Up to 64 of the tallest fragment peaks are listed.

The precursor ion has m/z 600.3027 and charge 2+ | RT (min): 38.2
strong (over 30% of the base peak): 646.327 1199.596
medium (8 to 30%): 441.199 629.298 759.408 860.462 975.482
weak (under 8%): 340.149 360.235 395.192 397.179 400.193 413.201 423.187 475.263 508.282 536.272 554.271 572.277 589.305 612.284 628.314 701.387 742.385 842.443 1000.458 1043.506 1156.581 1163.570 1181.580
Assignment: [Gln->pyro-Glu]-QLDTLGNDKGR
Match probability: 99%
Modifications: cyclisation to pyroglutamate on the N-terminus
Elemental formula: C49H82N16O19
Error: -2.8 ppm
Share of listed intensity explained: 93%
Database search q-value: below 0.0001
Source protein: Keratin, type II cytoskeletal 4 (KRT4, P19013)
Precursor neutral mass: 1198.591 Da
Order taken from the database: Q1-L2, K9-R11
Peaks accounted for: {"360.235": "y3", "475.263": "y4", "589.305": "y5", "646.327": "y6", "759.408": "y7", "860.462": "y8", "975.482": "y9", "340.149": "b3", "441.199": "b4", "554.271": "b5", "572.277": "y5-NH3", "628.314": "y6-H2O", "629.298": "y6-NH3", "742.385": "y7-NH3", "842.443": "y8-H2O", "423.187": "b4-H2O", "536.272": "b5-H2O", "413.201": "a4", "1199.596": "precursor"}

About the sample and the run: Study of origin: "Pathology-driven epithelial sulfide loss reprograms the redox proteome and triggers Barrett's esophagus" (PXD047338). The sample is from Homo sapiens. Experimental condition: material: esophageal biopsy. Digested with trypsin. The data come from timsTOF Pro 2.